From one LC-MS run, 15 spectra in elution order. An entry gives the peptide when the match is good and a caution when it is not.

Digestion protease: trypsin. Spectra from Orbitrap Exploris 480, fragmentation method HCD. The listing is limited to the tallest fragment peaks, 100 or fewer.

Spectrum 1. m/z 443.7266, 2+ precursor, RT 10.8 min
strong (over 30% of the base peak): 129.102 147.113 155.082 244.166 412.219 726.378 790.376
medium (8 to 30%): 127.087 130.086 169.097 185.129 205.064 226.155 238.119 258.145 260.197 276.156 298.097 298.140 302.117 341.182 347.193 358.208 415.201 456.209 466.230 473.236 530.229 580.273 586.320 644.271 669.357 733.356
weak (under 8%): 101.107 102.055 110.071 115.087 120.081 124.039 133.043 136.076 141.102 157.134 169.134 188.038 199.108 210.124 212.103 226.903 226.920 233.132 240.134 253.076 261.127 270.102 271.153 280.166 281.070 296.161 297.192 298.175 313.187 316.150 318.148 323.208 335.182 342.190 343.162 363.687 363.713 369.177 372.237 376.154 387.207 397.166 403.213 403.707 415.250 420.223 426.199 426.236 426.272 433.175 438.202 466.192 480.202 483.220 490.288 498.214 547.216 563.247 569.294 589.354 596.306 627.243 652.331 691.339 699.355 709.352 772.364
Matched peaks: 147.113 is y1+, 276.156 is y2+, 490.288 is y4+, 589.354 is y5+, 363.713 is y6++, 298.097 is b2+, 397.166 is b3+, 498.214 is b4+, 129.102 is y1-H2O+, 130.086 is y1-NH3+, 258.145 is y2-H2O+, 480.202 is b4-H2O+, 133.043 is a1+, 270.102 is a2+, 101.107 is imm. K, 102.055 is imm. E, 110.071 is imm. H
Match: C(cam)HVTIEK, 85%
Calculated monoisotopic mass: 885.4378 Da; Error: +0.9 ppm; Bonds covered: 6 of 6; Residues whose order the peaks leave open: none

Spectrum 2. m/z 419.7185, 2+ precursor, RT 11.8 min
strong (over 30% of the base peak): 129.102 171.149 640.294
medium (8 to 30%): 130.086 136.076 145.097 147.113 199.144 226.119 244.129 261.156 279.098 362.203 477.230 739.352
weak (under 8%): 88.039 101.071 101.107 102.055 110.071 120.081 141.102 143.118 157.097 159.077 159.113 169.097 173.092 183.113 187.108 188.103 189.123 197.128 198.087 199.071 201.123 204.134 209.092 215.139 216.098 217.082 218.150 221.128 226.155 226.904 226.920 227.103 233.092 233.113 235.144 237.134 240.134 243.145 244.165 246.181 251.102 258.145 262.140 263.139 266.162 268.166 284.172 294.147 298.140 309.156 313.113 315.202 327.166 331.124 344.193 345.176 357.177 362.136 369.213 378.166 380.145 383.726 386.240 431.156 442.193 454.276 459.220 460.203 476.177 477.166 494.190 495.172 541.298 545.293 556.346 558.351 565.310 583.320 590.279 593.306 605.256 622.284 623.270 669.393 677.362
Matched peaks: 147.113 is y1+, 204.134 is y2+, 261.156 is y3+, 477.230 is y5+, 640.294 is y6+, 199.144 is b2+, 362.203 is b3+, 129.102 is y1-H2O+, 130.086 is y1-NH3+, 187.108 is y2-NH3+, 243.145 is y3-H2O+, 244.129 is y3-NH3+, 459.220 is y5-H2O+, 460.203 is y5-NH3+, 622.284 is y6-H2O+, 623.270 is y6-NH3+, 344.193 is b3-H2O+, 171.149 is a2+, 199.071 is int ES-H2O, 217.082 is int ES, 235.144 is int VY-CO, 263.139 is int VY, 331.124 is int ESGG, 362.136 is int YES-H2O, 380.145 is int YES, 101.107 is imm. K, 102.055 is imm. E, 136.076 is imm. Y
Match: VVYESGGK, 90%
Calculated monoisotopic mass: 837.4232 Da; Error: -0.9 ppm; Bonds covered: 5 of 7; Residues whose order the peaks leave open: E4-S5

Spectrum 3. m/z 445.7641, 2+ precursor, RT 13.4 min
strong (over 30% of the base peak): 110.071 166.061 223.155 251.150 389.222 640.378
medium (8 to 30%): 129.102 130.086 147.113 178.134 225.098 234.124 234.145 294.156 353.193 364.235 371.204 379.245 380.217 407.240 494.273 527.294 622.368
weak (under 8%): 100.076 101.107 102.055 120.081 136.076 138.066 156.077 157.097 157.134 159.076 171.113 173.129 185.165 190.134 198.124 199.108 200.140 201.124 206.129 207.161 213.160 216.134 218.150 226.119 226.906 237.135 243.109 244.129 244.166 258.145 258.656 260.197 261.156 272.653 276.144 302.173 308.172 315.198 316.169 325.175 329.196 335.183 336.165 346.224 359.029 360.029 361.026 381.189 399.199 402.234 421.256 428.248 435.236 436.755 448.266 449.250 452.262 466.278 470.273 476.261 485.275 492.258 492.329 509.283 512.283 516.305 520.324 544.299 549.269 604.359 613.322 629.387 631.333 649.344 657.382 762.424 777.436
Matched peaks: 147.113 is y1+, 234.145 is y2+, 371.204 is y3+, 470.273 is y4+, 527.294 is y5+, 640.378 is y6+, 777.436 is y7+, 389.222 is y7++, 251.150 is b2+, 364.235 is b3+, 421.256 is b4+, 520.324 is b5+, 657.382 is b6+, 329.196 is b6++, 129.102 is y1-H2O+, 130.086 is y1-NH3+, 216.134 is y2-H2O+, 353.193 is y3-H2O+, 452.262 is y4-H2O+, 509.283 is y5-H2O+, 622.368 is y6-H2O+, 380.217 is y7-H2O++, 346.224 is b3-H2O+, 223.155 is a2+, 492.329 is a5+, 629.387 is a6+, 436.755 is p-H2O++, 157.097 is int GV, 171.113 is int LG, 225.098 is int HS, 237.135 is int VH, 294.156 is int GVH, 308.172 is int HLG, 381.189 is int GVHS, 407.240 is int HLGV, 101.107 is imm. K, 110.071 is imm. H
Match: IHLGVHSK, 99%
Calculated monoisotopic mass: 889.5134 Da; Error: +0.3 ppm; Bonds covered: 7 of 7; Residues whose order the peaks leave open: none

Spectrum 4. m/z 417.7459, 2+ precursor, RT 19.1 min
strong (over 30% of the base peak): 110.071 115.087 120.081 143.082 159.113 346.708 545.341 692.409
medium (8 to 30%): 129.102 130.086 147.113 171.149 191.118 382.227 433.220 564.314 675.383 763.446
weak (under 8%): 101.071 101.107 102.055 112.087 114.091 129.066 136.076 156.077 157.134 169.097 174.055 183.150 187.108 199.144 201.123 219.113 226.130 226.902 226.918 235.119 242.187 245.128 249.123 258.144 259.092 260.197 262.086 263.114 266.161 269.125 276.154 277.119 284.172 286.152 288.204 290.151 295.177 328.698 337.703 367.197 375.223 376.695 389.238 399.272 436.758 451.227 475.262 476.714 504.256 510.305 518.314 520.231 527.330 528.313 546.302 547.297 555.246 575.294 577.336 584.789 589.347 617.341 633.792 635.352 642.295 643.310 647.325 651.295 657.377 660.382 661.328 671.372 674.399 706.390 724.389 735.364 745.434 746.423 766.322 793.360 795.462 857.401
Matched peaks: 147.113 is y1+, 260.197 is y2+, 389.238 is y3+, 545.341 is y4+, 692.409 is y5+, 346.708 is y5++, 763.446 is y6+, 382.227 is y6++, 143.082 is b2+, 290.151 is b3+, 575.294 is b5+, 129.102 is y1-H2O+, 130.086 is y1-NH3+, 242.187 is y2-H2O+, 527.330 is y4-H2O+, 528.313 is y4-NH3+, 674.399 is y5-H2O+, 675.383 is y5-NH3+, 337.703 is y5-H2O++, 745.434 is y6-H2O+, 746.423 is y6-NH3+, 115.087 is a2+, 547.297 is a5+, 191.118 is int AF-CO, 219.113 is int AF, 286.152 is int RE, 433.220 is int FRE, 504.256 is int AFRE, 546.302 is int FREL, 101.107 is imm. K, 102.055 is imm. E, 112.087 is imm. R-NH3, 120.081 is imm. F
Match: AAFRELK, 90%
Calculated monoisotopic mass: 833.4759 Da; Error: +1.6 ppm; Bonds covered: 6 of 6; Residues whose order the peaks leave open: none

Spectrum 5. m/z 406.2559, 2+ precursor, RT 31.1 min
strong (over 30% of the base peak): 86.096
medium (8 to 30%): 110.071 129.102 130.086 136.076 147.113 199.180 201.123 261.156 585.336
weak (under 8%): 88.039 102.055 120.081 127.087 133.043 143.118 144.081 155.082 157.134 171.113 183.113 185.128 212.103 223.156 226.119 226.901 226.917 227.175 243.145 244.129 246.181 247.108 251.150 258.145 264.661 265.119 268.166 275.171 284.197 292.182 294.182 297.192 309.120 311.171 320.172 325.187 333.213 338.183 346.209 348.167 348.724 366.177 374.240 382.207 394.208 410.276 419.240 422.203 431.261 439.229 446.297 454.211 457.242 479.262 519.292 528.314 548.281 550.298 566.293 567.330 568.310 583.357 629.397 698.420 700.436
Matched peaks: 147.113 is y1+, 261.156 is y2+, 374.240 is y3+, 431.261 is y4+, 528.314 is y5+, 264.661 is y5++, 585.336 is y6+, 698.420 is y7+, 227.175 is b2+, 284.197 is b3+, 129.102 is y1-H2O+, 130.086 is y1-NH3+, 243.145 is y2-H2O+, 244.129 is y2-NH3+, 568.310 is y6-NH3+, 199.180 is a2+, 127.087 is int GP-CO, 143.118 is int LG-CO, 155.082 is int GP, 171.113 is int LG, 212.103 is int GPG, 268.166 is int LGP, 325.187 is int LGPG, 382.207 is int PGLN, 86.096 is imm. L/I
Match: ILGPGLNK, 98%
Calculated monoisotopic mass: 810.4963 Da; Error: +1.1 ppm; Bonds covered: 7 of 7; Residues whose order the peaks leave open: none

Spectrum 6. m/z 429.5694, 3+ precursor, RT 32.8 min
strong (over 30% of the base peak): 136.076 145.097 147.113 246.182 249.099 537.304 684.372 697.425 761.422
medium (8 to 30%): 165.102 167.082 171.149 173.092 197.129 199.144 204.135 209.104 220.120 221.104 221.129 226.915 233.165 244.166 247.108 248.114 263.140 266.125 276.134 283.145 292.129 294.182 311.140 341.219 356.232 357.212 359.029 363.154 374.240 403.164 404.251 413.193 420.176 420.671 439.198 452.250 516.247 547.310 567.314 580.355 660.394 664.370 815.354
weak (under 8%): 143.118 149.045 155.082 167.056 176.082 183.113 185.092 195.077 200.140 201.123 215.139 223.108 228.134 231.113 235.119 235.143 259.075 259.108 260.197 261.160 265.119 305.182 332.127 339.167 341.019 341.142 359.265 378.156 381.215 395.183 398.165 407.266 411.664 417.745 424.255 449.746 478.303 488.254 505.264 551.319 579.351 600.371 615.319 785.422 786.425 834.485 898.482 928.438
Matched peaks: 147.113 is y1+, 246.182 is y2+, 359.265 is y3+, 664.370 is y6+, 761.422 is y7+, 381.215 is y7++, 898.482 is y8+, 449.746 is y8++, 261.160 is b2+, 928.438 is b8+, 600.371 is y6-CH4SO+, 697.425 is y7-CH4SO+, 834.485 is y8-CH4SO+, 417.745 is y8-CH4SO++, 505.264 is y9-NH3++, 233.165 is a2+
Match: LFQHPSM(ox)AIVK, 80%

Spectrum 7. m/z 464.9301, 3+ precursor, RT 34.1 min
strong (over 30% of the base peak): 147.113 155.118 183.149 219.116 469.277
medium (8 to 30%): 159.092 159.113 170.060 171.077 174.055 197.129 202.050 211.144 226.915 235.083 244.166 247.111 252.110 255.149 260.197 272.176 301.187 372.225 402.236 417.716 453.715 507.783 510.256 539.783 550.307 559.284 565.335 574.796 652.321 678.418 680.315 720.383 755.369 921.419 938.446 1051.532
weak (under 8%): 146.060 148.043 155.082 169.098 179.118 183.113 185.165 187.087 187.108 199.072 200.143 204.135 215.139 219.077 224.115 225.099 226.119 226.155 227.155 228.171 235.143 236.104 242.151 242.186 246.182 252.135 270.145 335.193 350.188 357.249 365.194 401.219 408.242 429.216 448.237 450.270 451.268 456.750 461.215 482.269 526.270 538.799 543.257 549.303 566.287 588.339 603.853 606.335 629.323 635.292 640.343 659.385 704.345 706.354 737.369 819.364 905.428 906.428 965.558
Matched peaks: 147.113 is y1+, 260.197 is y2+, 357.249 is y3+, 965.558 is y8+, 603.853 is y10++, 652.321 is b5+, 242.186 is y2-H2O+, 227.155 is y4-NH3++, 538.799 is y9-NH3++, 635.292 is b5-NH3+, 906.428 is b7-NH3+, 453.715 is b7-NH3++, 510.256 is b8-NH3++, 272.176 is a2+, 159.092 is imm. W
Match: WIQSHRDLPIK, 80%

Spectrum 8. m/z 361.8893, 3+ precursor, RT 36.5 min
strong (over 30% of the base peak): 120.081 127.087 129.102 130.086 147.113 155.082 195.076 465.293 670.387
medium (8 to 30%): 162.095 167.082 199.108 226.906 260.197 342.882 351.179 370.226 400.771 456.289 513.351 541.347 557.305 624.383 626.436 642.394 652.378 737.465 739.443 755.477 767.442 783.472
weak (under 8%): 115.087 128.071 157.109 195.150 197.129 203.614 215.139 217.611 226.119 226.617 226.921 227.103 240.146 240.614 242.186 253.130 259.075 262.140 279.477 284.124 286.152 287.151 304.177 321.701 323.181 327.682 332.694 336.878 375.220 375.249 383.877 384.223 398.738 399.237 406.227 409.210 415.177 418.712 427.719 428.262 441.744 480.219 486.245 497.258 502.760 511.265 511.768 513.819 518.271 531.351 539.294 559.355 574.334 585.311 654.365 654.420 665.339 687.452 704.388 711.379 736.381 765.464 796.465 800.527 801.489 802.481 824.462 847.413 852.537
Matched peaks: 147.113 is y1+, 260.197 is y2+, 531.351 is y5+, 687.452 is y6+, 400.771 is y7++, 465.293 is y8++, 513.819 is y9++, 342.882 is y9+++, 155.082 is b2+, 284.124 is b3+, 327.682 is b6++, 711.379 is b7+, 824.462 is b8+, 129.102 is y1-H2O+, 130.086 is y1-NH3+, 242.186 is y2-H2O+, 456.289 is y8-H2O++, 127.087 is a2+, 796.465 is a8+, 399.237 is int EIR, 428.262 is int IRTG
Match: GPEIRTGLIK, 99%
Calculated monoisotopic mass: 1082.6448 Da; Error: +1.2 ppm; Bonds covered: 9 of 9; Residues whose order the peaks leave open: none

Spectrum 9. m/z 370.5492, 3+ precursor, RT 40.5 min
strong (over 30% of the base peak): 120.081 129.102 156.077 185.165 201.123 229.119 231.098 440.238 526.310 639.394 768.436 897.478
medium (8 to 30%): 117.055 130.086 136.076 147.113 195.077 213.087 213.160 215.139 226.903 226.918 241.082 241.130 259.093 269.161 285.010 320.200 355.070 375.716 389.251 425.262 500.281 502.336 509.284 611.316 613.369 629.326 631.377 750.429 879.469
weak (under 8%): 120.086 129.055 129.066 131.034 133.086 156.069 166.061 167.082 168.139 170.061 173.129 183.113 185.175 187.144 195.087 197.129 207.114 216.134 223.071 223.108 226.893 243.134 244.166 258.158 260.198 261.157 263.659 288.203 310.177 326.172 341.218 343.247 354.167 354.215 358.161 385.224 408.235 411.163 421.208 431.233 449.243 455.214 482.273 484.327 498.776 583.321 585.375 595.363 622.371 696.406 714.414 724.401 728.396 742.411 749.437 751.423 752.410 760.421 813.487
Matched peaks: 156.077 is y1+, 269.161 is y2+, 425.262 is y3+, 526.310 is y4+, 263.659 is y4++, 639.394 is y5+, 320.200 is y5++, 768.436 is y6+, 897.478 is y7+, 449.243 is y7++, 498.776 is y8++, 213.160 is b2+, 408.235 is y3-NH3+, 509.284 is y4-NH3+, 622.371 is y5-NH3+, 750.429 is y6-H2O+, 375.716 is y6-H2O++, 879.469 is y7-H2O+, 440.238 is y7-H2O++, 185.165 is a2+, 187.144 is int LT-CO, 197.129 is int LT-H2O, 201.123 is int VE-CO, 215.139 is int LT, 229.119 is int VE, 231.098 is int EE-CO, 241.082 is int EE-H2O, 243.134 is int EL, 258.158 is int TR, 259.093 is int EE, 358.161 is int VEE, 484.327 is int LTRI, 500.281 is int ELTR
Match: IVEELTRIH, 99%
Calculated monoisotopic mass: 1108.6241 Da; Error: +1.5 ppm; Bonds covered: 8 of 8; Residues whose order the peaks leave open: none

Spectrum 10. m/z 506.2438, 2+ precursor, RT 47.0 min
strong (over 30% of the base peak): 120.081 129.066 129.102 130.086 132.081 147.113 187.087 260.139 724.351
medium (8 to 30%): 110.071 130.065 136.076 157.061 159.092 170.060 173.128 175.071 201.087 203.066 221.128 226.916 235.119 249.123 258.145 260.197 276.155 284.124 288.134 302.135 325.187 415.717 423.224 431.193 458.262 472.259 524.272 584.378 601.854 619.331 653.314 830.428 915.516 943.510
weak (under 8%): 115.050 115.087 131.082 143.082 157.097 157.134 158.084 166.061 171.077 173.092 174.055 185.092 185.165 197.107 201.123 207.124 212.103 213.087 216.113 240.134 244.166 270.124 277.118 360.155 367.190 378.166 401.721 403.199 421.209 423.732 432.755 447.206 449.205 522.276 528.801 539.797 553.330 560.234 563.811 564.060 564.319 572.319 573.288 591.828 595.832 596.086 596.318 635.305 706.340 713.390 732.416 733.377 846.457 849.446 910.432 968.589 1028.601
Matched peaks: 147.113 is y1+, 276.155 is y2+, 423.224 is y3+, 524.272 is y4+, 653.314 is y5+, 724.351 is y6+, 910.432 is y7+, 288.134 is b2+, 129.102 is y1-H2O+, 130.086 is y1-NH3+, 258.145 is y2-H2O+, 635.305 is y5-H2O+, 706.340 is y6-H2O+, 447.206 is y7-NH3++, 270.124 is b2-H2O+, 260.139 is a2+, 284.124 is int AET-H2O, 302.135 is int AET, 360.155 is int ETF-H2O, 378.166 is int ETF, 449.205 is int AETF, 120.081 is imm. F, 159.092 is imm. W
Match: TWAETFEK, 99%
Calculated monoisotopic mass: 1010.4709 Da; Error: +2.1 ppm; Bonds covered: 7 of 7; Residues whose order the peaks leave open: none

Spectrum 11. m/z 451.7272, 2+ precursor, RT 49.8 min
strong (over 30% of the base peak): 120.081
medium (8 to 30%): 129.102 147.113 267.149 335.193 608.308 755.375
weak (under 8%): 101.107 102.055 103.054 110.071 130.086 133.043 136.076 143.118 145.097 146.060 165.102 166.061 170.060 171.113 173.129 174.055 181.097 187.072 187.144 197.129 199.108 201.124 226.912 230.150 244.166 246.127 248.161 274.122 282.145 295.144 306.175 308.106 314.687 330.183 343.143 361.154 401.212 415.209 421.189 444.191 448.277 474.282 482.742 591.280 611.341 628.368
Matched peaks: 147.113 is y1+, 248.161 is y2+, 335.193 is y3+, 448.277 is y4+, 608.308 is y5+, 755.375 is y6+, 295.144 is b2+, 129.102 is y1-H2O+, 130.086 is y1-NH3+, 230.150 is y2-H2O+, 591.280 is y5-NH3+, 267.149 is a2+, 173.129 is int LS-CO, 201.124 is int LS, 246.127 is int C(cam)L-CO, 274.122 is int C(cam)L, 308.106 is int FC(cam), 343.143 is int C(cam)LS-H2O, 361.154 is int C(cam)LS, 421.189 is int FC(cam)L, 101.107 is imm. K, 120.081 is imm. F, 133.043 is imm. C(cam)
Match: FFC(cam)LSTK, 98%
Calculated monoisotopic mass: 901.4368 Da; Error: +3.4 ppm; Bonds covered: 6 of 6; Residues whose order the peaks leave open: none

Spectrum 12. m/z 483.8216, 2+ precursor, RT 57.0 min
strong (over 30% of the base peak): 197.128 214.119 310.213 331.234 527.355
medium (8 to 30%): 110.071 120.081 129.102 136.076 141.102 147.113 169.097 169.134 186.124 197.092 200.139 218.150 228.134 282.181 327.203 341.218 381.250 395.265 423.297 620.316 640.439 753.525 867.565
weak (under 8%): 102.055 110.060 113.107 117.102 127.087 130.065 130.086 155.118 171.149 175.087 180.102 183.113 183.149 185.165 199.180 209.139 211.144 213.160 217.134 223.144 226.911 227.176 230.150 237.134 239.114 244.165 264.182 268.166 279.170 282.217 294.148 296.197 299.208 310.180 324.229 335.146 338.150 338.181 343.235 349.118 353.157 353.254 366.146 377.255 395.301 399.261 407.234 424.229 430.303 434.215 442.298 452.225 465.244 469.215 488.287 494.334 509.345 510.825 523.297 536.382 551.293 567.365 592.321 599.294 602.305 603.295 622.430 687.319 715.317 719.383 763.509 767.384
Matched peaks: 147.113 is y1+, 218.150 is y2+, 331.234 is y3+, 430.303 is y4+, 527.355 is y5+, 264.182 is y5++, 640.439 is y6+, 753.525 is y7+, 867.565 is y8+, 214.119 is b2+, 327.203 is b3+, 129.102 is y1-H2O+, 130.086 is y1-NH3+, 200.139 is y2-H2O+, 197.092 is b2-NH3+, 310.180 is b3-NH3+, 186.124 is a2+, 299.208 is a3+, 169.134 is int PV-CO, 183.149 is int IP-CO, 185.165 is int VI-CO, 197.128 is int PV, 199.180 is int II-CO, 211.144 is int IP, 213.160 is int VI, 227.176 is int II, 228.134 is int NI, 310.213 is int IPV, 324.229 is int IIP, 341.218 is int NII, 381.250 is int PVIA, 423.297 is int IIPV
Match: VNIIPVIAK, 99%
Calculated monoisotopic mass: 965.6274 Da; Error: +1.3 ppm; Bonds covered: 8 of 8; Residues whose order the peaks leave open: none

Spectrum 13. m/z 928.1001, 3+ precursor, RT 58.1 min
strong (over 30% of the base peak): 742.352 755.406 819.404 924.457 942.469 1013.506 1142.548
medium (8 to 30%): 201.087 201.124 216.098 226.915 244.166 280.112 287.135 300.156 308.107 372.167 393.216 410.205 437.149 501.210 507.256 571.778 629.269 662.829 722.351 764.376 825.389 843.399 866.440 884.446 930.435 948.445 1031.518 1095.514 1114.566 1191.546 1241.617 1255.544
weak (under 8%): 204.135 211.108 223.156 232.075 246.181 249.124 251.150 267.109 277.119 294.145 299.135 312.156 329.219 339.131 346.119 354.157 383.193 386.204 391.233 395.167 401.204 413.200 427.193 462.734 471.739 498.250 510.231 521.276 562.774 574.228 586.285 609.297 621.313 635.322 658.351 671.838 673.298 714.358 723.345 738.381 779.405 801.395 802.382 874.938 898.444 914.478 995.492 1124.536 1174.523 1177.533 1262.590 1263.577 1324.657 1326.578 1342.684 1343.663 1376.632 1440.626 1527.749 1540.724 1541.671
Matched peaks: 246.181 is y2+, 393.216 is y3+, 521.276 is y4+, 635.322 is y5+, 1326.578 is y11+, 1440.626 is y12+, 1541.671 is y13+, 372.167 is b3+, 501.210 is b4+, 629.269 is b5+, 742.352 is b6+, 1241.617 is b11+, 621.313 is b11++, 671.838 is b12++, 329.219 is y3-CH4SO+, 1262.590 is y11-CH4SO+, 1376.632 is y12-CH4SO+, 354.157 is b3-H2O+, 1324.657 is b12-H2O+, 662.829 is b12-H2O++, 714.358 is a6+
Match: AYHEQLSVAEITNSC(cam)FEPANQM(ox)VK, 90%
Calculated monoisotopic mass: 2781.2738 Da; Error: +1.7 ppm; Bonds covered: 11 of 23; Residues whose order the peaks leave open: A1-H3, S7-I11, S14-A19, V23-K24

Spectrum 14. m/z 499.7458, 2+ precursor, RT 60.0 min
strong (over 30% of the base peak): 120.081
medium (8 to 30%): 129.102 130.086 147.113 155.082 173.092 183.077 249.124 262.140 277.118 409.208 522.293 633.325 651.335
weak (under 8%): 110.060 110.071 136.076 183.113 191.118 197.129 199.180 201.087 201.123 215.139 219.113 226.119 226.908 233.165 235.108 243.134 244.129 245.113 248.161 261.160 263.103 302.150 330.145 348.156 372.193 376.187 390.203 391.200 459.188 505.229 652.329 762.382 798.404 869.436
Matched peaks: 147.113 is y1+, 262.140 is y2+, 409.208 is y3+, 651.335 is y5+, 798.404 is y6+, 869.436 is y7+, 201.087 is b2+, 348.156 is b3+, 129.102 is y1-H2O+, 130.086 is y1-NH3+, 244.129 is y2-H2O+, 245.113 is y2-NH3+, 391.200 is y3-H2O+, 633.325 is y5-H2O+, 183.077 is b2-H2O+, 330.145 is b3-H2O+, 173.092 is a2+, 191.118 is int AF-CO, 215.139 is int LE-CO, 219.113 is int AF, 233.165 is int FL-CO, 235.108 is int FD-CO, 243.134 is int LE, 249.124 is int EF-CO, 261.160 is int FL, 263.103 is int FD, 277.118 is int EF, 372.193 is int FLE-H2O, 390.203 is int FLE, 505.229 is int LEFD, 120.081 is imm. F
Match: EAFLEFDK, 55% or EAFELFDK, 35%

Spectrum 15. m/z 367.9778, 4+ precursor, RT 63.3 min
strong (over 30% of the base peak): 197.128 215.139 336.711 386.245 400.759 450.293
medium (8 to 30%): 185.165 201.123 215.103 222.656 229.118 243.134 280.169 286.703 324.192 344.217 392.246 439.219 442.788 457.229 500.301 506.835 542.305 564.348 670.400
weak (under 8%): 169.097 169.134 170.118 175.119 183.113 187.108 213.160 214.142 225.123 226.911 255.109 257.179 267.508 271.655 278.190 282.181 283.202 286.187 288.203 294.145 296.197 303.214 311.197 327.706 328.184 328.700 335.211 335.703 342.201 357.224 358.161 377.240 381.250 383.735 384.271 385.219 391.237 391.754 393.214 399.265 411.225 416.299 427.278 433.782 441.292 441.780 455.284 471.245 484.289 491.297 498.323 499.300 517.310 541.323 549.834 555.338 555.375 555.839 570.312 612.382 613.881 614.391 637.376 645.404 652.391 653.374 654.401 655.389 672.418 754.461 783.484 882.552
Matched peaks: 303.214 is y2+, 416.299 is y3+, 286.703 is y4++, 344.217 is y5++, 400.759 is y6++, 267.508 is y6+++, 450.293 is y7++, 506.835 is y8++, 564.348 is y9++, 613.881 is y10++, 243.134 is b2+, 342.201 is b3+, 457.229 is b4+, 570.312 is b5+, 286.187 is y2-NH3+, 555.375 is y4-NH3+, 278.190 is y4-NH3++, 670.400 is y5-NH3+, 335.211 is y5-H2O++, 335.703 is y5-NH3++, 783.484 is y6-NH3+, 391.754 is y6-H2O++, 392.246 is y6-NH3++, 882.552 is y7-NH3+, 441.292 is y7-H2O++, 441.780 is y7-NH3++, 498.323 is y8-NH3++, 555.338 is y9-H2O++, 555.839 is y9-NH3++, 225.123 is b2-H2O+, 324.192 is b3-H2O+, 439.219 is b4-H2O+, 653.374 is b11-NH3++, 215.139 is a2+, 185.165 is int IV-CO, 187.108 is int VD-CO, 201.123 is int DL-CO, 213.160 is int IV, 215.103 is int VD, 229.118 is int DL, 328.184 is int IVD, 385.219 is int LDR, 484.289 is int VLDR, 541.323 is int DRIR
Match: EIVDLVLDRIRK, 99%
Calculated monoisotopic mass: 1467.8773 Da; Error: +3.2 ppm; Bonds covered: 9 of 11; Residues whose order the peaks leave open: E1-I2, R11-K12